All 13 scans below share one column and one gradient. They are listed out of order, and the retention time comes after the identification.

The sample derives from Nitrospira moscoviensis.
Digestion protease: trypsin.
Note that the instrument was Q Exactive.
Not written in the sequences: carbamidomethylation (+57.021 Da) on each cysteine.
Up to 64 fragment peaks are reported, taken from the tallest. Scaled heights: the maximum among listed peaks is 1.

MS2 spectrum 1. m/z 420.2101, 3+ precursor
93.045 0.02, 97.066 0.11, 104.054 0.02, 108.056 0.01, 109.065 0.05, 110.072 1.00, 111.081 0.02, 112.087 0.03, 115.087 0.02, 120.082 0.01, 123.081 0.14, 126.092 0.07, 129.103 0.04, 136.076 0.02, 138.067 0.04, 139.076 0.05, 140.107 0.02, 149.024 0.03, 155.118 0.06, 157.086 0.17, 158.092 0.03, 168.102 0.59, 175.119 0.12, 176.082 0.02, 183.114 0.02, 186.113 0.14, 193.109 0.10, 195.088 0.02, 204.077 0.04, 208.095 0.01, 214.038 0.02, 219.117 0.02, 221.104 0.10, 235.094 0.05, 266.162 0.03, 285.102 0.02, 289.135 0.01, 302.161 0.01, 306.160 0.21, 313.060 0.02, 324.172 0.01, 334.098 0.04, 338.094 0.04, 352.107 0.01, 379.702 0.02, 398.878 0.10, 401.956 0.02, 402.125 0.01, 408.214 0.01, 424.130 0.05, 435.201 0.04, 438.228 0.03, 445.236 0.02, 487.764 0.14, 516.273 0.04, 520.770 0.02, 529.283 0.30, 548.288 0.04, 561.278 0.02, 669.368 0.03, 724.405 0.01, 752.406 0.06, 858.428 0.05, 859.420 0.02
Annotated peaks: 104.054 is immonium M, 110.072 is immonium H, 112.087 is immonium R-NH3, 158.092 is y1-NH3+, 175.119 is y1+, 221.104 is b2-CH4SO+, 285.102 is b2+, 289.135 is y2-NH3+, 306.160 is y2+, 398.878 is parent-CH4SO+++, 435.201 is y3+, 438.228 is y7++, 487.764 is y8++, 529.283 is y9-CH4SO++, 548.288 is y4+, 561.278 is y9++, 858.428 is y7-NH3+
Putative peptide: HM[Oxidation]VGNRIEMR (0.99)
Recorded at 8.7 min

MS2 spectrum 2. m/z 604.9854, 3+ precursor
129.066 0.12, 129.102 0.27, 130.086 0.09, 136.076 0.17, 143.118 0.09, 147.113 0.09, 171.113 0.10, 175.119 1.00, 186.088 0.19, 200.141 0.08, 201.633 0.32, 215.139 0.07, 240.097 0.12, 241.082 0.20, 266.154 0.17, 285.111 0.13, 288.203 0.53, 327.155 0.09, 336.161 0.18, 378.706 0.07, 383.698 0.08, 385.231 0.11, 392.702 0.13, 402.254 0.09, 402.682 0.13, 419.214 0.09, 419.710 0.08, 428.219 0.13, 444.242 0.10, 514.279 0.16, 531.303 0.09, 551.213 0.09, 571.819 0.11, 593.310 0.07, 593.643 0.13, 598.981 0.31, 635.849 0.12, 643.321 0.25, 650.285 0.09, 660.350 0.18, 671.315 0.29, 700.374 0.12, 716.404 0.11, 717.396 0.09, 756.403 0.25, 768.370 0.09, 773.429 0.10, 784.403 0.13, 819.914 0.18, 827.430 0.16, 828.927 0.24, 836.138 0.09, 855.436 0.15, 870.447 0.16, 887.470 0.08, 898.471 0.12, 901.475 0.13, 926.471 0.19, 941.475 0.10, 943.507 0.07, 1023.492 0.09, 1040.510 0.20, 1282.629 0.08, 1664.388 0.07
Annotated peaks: 175.119 is y1+, 186.088 is internal AN, 201.633 is y3++, 240.097 is b2-H2O+, 241.082 is b2-NH3+, 266.154 is y4++, 327.155 is b5-H2O++, 336.161 is b5++, 378.706 is y6-NH3++, 383.698 is b6-H2O++, 385.231 is y3-NH3+, 392.702 is b6++, 402.254 is y3+, 419.214 is b7-H2O++, 419.710 is b7-NH3++, 428.219 is b7++, 444.242 is y7++, 514.279 is y4-NH3+, 531.303 is y4+, 571.819 is y10++, 598.981 is parent-H2O+++, 635.849 is y11++, 643.321 is y5-NH3+, 660.350 is y5+, 671.315 is b5+, 700.374 is y12++, 756.403 is y6-NH3+, 773.429 is y6+, 784.403 is b6+, 819.914 is b14++, 855.436 is b7+, 870.447 is y7-NH3+, 887.470 is y7+, 898.471 is a8+, 926.471 is b8+, 941.475 is y8-NH3+, 1023.492 is b9-NH3+, 1040.510 is b9+, 1282.629 is b11+
Putative peptide: QEREQLAANLEEARR (0.99)
Recorded at 14.7 min

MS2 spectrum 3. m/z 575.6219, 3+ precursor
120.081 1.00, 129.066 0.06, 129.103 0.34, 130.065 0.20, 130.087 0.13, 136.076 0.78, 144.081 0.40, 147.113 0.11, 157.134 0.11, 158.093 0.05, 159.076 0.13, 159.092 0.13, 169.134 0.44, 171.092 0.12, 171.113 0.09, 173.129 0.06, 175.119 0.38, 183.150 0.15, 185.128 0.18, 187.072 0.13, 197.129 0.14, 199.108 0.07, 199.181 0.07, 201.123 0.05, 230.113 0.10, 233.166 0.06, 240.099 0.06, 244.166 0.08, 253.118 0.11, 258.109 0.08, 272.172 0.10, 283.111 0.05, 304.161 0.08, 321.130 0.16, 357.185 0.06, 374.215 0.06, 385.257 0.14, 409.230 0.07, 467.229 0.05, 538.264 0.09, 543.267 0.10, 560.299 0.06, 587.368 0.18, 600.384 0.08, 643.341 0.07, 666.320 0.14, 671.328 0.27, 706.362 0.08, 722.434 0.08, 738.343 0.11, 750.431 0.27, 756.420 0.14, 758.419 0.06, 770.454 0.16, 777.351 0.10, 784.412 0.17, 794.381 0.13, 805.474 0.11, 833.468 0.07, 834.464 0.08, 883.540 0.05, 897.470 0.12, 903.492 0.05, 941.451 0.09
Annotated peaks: 120.081 is immonium F, 136.076 is immonium Y, 158.093 is y1-NH3+, 159.092 is immonium W, 175.119 is y1+, 304.161 is y2+, 357.185 is b3+, 467.229 is y3+, 538.264 is y4+, 543.267 is b4+, 666.320 is y5+, 671.328 is b5+, 756.420 is a6+, 777.351 is y6-NH3+, 784.412 is b6+, 794.381 is y6+, 941.451 is y7+
Putative peptide: REAWQLFQQAYER (0.99)
Recorded at 28.1 min

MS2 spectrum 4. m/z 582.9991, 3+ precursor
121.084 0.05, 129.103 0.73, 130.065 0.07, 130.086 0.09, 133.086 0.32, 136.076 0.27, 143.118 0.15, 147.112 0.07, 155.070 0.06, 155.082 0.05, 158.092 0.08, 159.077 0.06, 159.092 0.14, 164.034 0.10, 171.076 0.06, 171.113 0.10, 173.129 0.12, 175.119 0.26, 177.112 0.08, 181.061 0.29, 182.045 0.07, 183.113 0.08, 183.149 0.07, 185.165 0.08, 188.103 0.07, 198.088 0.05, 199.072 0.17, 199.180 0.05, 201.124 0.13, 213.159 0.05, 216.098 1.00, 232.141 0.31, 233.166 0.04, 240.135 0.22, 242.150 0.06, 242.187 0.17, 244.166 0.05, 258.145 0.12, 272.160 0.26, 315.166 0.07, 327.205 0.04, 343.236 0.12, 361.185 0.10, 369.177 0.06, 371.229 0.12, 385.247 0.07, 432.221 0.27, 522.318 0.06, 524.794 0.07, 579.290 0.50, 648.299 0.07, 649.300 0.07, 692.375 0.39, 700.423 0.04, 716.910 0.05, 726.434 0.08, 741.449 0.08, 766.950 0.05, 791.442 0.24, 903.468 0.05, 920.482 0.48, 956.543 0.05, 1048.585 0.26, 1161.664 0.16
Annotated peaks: 143.118 is internal GI-CO, 158.092 is y1-NH3+, 159.077 is internal TG, 171.113 is internal GI, 173.129 is internal VT-CO, 175.119 is y1+, 183.113 is internal VT-H2O, 185.165 is internal VL-CO, 188.103 is a2+, 198.088 is b2-H2O+, 199.072 is b2-NH3+, 201.124 is internal VT, 213.159 is internal VL, 216.098 is b2+, 232.141 is y2+, 240.135 is internal KE-H2O, 242.187 is internal LK, 258.145 is internal KE, 272.160 is internal TGI, 315.166 is b3+, 361.185 is y3+, 371.229 is internal LKE, 385.247 is internal TGIL, 432.221 is y4+, 524.794 is y9++, 579.290 is y5+, 692.375 is y6+, 716.910 is y13++, 791.442 is y7+, 920.482 is y8+, 956.543 is b9+, 1048.585 is y9+, 1161.664 is y10+
Putative peptide: SQVTGILKEVLFAEGR (0.99)
Recorded at 34.4 min

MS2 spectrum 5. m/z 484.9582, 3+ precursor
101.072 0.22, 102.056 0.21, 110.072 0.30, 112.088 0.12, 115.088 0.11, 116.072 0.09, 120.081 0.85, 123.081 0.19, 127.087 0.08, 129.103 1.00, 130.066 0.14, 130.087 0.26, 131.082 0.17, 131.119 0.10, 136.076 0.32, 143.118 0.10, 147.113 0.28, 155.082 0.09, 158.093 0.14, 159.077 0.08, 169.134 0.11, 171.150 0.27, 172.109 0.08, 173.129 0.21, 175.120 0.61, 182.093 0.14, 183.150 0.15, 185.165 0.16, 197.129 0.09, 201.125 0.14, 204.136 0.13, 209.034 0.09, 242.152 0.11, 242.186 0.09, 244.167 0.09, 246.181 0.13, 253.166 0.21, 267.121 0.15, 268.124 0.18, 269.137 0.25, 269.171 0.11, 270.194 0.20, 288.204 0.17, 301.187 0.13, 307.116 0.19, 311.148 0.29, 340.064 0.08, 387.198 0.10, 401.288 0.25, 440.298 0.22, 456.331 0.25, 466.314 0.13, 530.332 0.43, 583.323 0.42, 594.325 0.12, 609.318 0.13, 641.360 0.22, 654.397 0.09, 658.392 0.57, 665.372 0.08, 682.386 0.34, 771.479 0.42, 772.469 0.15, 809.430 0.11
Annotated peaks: 101.072 is immonium Q, 102.056 is immonium E, 112.088 is immonium R-NH3, 158.093 is y1-NH3+, 175.120 is y1+, 270.194 is y2-H2O+, 288.204 is y2+, 387.198 is b4+, 401.288 is y3+, 530.332 is y4+, 583.323 is b6+, 641.360 is y5-NH3+, 654.397 is a7+, 658.392 is y5+, 665.372 is b7-NH3+, 682.386 is b7+, 771.479 is y6+
Putative peptide: KSNGPVVLQELIR (0.99)
Recorded at 23.8 min

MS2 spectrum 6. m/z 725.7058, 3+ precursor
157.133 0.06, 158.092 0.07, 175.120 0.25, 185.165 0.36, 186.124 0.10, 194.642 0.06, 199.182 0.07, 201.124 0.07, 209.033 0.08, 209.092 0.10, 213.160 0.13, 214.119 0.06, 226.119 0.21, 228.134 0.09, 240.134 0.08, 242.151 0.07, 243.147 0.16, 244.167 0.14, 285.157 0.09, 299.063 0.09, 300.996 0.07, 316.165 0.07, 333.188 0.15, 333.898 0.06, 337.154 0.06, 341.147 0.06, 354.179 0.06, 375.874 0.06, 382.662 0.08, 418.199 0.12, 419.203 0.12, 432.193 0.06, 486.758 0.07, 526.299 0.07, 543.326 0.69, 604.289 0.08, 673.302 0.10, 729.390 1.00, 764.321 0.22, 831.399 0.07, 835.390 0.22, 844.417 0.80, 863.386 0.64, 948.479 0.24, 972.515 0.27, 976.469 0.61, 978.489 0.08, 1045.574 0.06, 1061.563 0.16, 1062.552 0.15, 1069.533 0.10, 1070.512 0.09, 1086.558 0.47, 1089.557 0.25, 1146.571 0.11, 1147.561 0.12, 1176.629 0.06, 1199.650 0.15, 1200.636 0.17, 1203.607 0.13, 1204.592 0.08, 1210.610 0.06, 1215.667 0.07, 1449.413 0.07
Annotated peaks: 158.092 is y1-NH3+, 175.120 is y1+, 185.165 is internal VL-CO, 213.160 is internal VL, 228.134 is internal IN, 243.147 is internal NK, 316.165 is y3-NH3+, 333.188 is y3+, 382.662 is b6++, 419.203 is b3+, 432.193 is b7++, 486.758 is y9++, 526.299 is y5-NH3+, 543.326 is y5+, 604.289 is b5+, 729.390 is y7+, 764.321 is b6+, 835.390 is a7+, 844.417 is y8+, 863.386 is b7+, 948.479 is a8+, 972.515 is y9+, 976.469 is b8+, 1061.563 is a9+, 1069.533 is y10-NH3+, 1086.558 is y10+, 1089.557 is b9+, 1199.650 is y11+, 1203.607 is b10+
Putative peptide: FDRNACVLINKDGEPIGTR (0.99)
Recorded at 19.5 min

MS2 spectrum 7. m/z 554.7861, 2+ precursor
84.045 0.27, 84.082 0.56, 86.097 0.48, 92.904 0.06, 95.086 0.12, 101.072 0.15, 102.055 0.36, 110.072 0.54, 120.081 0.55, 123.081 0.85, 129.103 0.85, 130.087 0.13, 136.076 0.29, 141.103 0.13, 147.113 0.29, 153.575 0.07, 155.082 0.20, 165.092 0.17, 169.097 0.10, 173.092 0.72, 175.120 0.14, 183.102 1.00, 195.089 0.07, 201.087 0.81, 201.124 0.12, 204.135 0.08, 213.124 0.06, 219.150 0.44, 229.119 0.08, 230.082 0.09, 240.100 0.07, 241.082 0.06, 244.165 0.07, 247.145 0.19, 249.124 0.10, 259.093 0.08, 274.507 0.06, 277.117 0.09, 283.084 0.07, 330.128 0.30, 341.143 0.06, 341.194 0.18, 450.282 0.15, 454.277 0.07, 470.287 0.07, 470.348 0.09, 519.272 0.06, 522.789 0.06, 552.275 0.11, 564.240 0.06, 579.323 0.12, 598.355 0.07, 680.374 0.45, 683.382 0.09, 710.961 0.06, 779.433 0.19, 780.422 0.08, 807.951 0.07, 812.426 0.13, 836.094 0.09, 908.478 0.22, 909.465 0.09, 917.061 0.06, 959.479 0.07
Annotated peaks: 84.045 is immonium E-H2O, 84.082 is immonium K-NH3, 102.055 is immonium E, 120.081 is immonium F, 129.103 is y1-H2O+, 130.087 is y1-NH3+, 147.113 is y1+, 173.092 is a2+, 201.087 is b2+, 330.128 is b3+, 450.282 is y3+, 519.272 is y8++, 579.323 is y4+, 680.374 is y5+, 779.433 is y6+, 908.478 is y7+
Putative peptide: AEEVTEFRK (0.99)
Recorded at 10.0 min

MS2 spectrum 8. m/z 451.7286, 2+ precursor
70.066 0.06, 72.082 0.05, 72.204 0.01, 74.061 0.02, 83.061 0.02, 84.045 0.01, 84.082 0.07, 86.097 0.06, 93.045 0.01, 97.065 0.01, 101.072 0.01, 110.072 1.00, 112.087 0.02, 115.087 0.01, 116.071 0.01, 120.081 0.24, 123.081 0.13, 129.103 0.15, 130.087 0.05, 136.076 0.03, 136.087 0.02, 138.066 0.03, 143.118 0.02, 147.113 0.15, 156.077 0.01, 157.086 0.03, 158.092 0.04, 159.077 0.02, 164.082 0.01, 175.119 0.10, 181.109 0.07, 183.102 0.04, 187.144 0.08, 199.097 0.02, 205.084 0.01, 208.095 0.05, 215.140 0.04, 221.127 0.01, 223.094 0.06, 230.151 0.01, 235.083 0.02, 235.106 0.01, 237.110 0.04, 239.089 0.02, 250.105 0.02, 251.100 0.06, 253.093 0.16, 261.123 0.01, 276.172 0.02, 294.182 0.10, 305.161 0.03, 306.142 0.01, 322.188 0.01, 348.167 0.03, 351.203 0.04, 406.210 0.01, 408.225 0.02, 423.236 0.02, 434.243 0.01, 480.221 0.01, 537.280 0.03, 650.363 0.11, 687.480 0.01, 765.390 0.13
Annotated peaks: 74.061 is immonium T, 86.097 is immonium L/I, 110.072 is immonium H, 112.087 is immonium R-NH3, 120.081 is immonium F, 158.092 is y1-NH3+, 175.119 is y1+, 235.083 is b2-H2O+, 253.093 is b2+, 305.161 is y2-NH3+, 322.188 is y2+, 348.167 is b3-H2O+, 406.210 is y3-NH3+, 423.236 is y3+, 480.221 is b4+, 537.280 is y4+, 650.363 is y5+, 765.390 is y6+
Putative peptide: HDLNTFR (0.99)
Recorded at 9.7 min

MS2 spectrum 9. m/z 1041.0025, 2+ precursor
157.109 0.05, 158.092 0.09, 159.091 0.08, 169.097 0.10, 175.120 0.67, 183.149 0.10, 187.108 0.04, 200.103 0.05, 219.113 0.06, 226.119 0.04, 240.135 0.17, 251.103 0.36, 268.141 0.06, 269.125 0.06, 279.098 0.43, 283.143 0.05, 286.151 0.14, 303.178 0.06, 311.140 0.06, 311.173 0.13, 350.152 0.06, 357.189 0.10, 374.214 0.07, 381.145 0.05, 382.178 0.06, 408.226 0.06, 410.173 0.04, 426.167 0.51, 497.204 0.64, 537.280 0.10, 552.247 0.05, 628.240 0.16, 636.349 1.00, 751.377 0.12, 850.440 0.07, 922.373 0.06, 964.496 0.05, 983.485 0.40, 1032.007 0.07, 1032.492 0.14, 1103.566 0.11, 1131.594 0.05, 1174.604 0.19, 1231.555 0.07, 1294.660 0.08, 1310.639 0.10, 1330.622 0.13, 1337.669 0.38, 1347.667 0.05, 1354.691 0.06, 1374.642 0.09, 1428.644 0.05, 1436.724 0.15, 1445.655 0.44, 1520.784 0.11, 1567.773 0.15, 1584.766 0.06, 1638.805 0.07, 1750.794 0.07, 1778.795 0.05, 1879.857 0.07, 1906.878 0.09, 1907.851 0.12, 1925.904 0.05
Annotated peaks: 157.109 is y1-H2O+, 158.092 is y1-NH3+, 175.120 is y1+, 200.103 is internal AQ, 219.113 is internal FA, 251.103 is a2+, 279.098 is b2+, 283.143 is internal YF-CO, 286.151 is y2-NH3+, 303.178 is y2+, 311.140 is internal YF, 350.152 is internal FAM, 357.189 is y3-NH3+, 374.214 is y3+, 382.178 is internal YFA, 426.167 is b3+, 497.204 is b4+, 537.280 is y4+, 628.240 is b5+, 636.349 is y5+, 751.377 is y6+, 850.440 is y7+, 983.485 is y16++, 1032.007 is parent-H2O++, 1032.492 is parent-NH3++, 1103.566 is y9-NH3+, 1174.604 is y10-NH3+, 1231.555 is b10+, 1330.622 is b11+, 1337.669 is y11-NH3+, 1354.691 is y11+, 1428.644 is b12-NH3+, 1436.724 is y12-NH3+, 1445.655 is b12+, 1567.773 is y13-NH3+, 1638.805 is y14-NH3+, 1906.878 is b16+
Putative peptide: DYFAMVYANRVDVYAQR (0.99)
Recorded at 32.5 min

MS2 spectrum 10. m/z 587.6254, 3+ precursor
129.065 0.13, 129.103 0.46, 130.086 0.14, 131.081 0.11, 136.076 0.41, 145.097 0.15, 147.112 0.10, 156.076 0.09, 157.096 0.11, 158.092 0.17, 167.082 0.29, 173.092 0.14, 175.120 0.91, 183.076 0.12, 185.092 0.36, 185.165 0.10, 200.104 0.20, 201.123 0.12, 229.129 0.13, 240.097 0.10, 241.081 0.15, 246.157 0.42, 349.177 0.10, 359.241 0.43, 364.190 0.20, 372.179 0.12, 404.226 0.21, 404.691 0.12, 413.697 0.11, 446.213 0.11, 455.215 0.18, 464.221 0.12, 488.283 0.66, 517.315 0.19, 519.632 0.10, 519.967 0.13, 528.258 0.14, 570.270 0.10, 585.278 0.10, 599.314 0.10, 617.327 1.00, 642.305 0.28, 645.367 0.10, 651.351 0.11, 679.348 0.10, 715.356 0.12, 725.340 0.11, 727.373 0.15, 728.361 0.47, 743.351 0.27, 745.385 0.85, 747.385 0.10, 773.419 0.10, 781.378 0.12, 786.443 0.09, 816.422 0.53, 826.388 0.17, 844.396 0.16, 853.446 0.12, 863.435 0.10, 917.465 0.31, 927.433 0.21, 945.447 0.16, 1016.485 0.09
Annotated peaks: 145.097 is internal TA-CO, 158.092 is y1-NH3+, 173.092 is internal TA, 175.120 is y1+, 200.104 is internal AQ, 229.129 is y2-NH3+, 246.157 is y2+, 359.241 is y3+, 364.190 is y6-H2O++, 372.179 is b7++, 413.697 is b8-H2O++, 464.221 is b9-H2O++, 488.283 is y4+, 528.258 is b4+, 585.278 is b5+, 599.314 is y5-H2O+, 617.327 is y5+, 642.305 is b6+, 679.348 is b7-CH4SO+, 715.356 is a7+, 725.340 is b7-H2O+, 727.373 is y6-H2O+, 728.361 is y6-NH3+, 743.351 is b7+, 745.385 is y6+, 816.422 is y7+, 826.388 is b8-H2O+, 844.396 is b8+, 917.465 is y8+, 927.433 is b9-H2O+, 945.447 is b9+, 1016.485 is b10+
Putative peptide: [Gln->pyro-Glu]-QRLM[Oxidation]GGTTTAQEEIAR (0.99)
Recorded at 17.8 min

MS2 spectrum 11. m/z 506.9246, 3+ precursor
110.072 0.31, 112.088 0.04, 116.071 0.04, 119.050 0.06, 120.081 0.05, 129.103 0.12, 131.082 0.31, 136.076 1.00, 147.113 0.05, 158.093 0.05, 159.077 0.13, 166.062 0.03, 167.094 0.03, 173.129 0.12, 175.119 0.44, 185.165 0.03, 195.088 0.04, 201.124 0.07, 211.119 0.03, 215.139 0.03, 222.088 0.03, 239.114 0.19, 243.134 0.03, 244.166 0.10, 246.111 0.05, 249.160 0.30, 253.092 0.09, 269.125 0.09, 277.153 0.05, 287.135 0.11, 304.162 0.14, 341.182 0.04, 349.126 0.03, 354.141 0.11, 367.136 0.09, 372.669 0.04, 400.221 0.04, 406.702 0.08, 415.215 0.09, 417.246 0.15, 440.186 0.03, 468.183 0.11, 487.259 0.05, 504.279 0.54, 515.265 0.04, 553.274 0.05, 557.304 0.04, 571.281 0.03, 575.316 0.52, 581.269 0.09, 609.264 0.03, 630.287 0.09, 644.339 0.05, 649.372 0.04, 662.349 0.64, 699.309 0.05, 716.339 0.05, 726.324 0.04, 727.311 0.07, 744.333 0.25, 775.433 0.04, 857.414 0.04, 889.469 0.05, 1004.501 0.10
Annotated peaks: 110.072 is immonium H, 112.088 is immonium R-NH3, 131.082 is internal SA-CO, 136.076 is immonium Y, 158.093 is y1-NH3+, 159.077 is internal SA, 173.129 is internal IS-CO, 175.119 is y1+, 201.124 is internal IS, 211.119 is internal TH-CO, 215.139 is internal LT, 239.114 is internal TH, 243.134 is internal LE, 246.111 is internal SAS, 249.160 is a2+, 253.092 is internal HD, 277.153 is b2+, 287.135 is y2-NH3+, 304.162 is y2+, 354.141 is internal THD, 367.136 is internal HDN, 372.669 is b6++, 400.221 is y3-NH3+, 417.246 is y3+, 468.183 is internal THDN, 504.279 is y4+, 515.265 is b4+, 557.304 is y5-H2O+, 571.281 is y10++, 575.316 is y5+, 630.287 is b5+, 644.339 is y6-H2O+, 662.349 is y6+, 716.339 is a6+, 726.324 is b6-H2O+, 727.311 is b6-NH3+, 744.333 is b6+, 775.433 is y7+, 857.414 is b7+, 889.469 is y8+, 1004.501 is y9+
Putative peptide: YLTHDNISASLER (0.99)
Recorded at 17.8 min

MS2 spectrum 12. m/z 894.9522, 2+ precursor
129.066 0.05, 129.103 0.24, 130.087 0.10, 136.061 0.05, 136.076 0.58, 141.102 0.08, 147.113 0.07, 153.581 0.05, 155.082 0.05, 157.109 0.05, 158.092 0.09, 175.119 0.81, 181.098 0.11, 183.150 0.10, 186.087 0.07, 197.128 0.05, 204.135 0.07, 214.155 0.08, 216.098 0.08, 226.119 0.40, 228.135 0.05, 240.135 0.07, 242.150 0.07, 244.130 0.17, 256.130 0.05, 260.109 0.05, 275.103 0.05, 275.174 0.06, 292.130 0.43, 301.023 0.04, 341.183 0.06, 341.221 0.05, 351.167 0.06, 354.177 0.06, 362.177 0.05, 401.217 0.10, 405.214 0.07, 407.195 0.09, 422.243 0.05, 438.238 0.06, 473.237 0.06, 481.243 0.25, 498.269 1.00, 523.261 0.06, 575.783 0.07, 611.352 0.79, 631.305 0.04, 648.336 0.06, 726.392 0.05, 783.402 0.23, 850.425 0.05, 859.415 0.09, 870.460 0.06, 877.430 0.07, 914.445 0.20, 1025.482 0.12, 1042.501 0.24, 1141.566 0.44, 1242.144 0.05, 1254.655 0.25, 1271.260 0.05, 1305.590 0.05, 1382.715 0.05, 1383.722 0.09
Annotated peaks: 136.076 is immonium Y, 157.109 is y1-H2O+, 158.092 is y1-NH3+, 175.119 is y1+, 214.155 is internal QI-CO, 226.119 is b3-H2O+, 228.135 is internal VQ, 242.150 is internal QI, 244.130 is b3+, 260.109 is internal QM, 292.130 is internal YQ, 341.221 is internal QIV, 401.217 is y3+, 405.214 is internal YQI, 407.195 is b4+, 481.243 is y4-NH3+, 498.269 is y4+, 611.352 is y5+, 631.305 is b6-NH3+, 648.336 is b6+, 783.402 is y7+, 914.445 is y8+, 1025.482 is y9-NH3+, 1042.501 is y9+, 1141.566 is y10+, 1254.655 is y11+, 1382.715 is y12+
Putative peptide: GSVYQIVQMGDLPPER (0.99)
Recorded at 30.1 min

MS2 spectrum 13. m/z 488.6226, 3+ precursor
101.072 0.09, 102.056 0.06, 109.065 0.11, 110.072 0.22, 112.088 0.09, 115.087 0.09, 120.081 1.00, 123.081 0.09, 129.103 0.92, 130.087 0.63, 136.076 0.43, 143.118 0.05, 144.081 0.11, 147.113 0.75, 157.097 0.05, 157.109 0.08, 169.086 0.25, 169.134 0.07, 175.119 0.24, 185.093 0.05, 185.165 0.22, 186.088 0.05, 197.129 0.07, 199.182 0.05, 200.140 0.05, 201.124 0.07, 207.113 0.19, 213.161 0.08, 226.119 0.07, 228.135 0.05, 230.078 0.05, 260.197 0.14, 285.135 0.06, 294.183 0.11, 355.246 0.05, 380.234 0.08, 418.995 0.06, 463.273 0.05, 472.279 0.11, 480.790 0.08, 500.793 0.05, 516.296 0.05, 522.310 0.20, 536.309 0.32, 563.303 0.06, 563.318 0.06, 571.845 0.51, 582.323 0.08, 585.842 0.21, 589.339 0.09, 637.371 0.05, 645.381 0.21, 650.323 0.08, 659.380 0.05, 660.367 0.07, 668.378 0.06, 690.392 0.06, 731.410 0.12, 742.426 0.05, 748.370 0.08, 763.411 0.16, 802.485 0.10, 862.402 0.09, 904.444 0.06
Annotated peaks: 101.072 is immonium Q, 112.088 is immonium R-NH3, 120.081 is immonium F, 129.103 is y1-H2O+, 130.087 is y1-NH3+, 147.113 is y1+, 197.129 is y3++, 294.183 is y2+, 355.246 is b3+, 380.234 is b6++, 463.273 is b8-H2O++, 472.279 is b8++, 536.309 is b9++, 585.842 is b10++, 645.381 is y11-H2O++, 659.380 is b11++
Putative peptide: RVVTFRPSQVFK (0.99)
Recorded at 18.2 min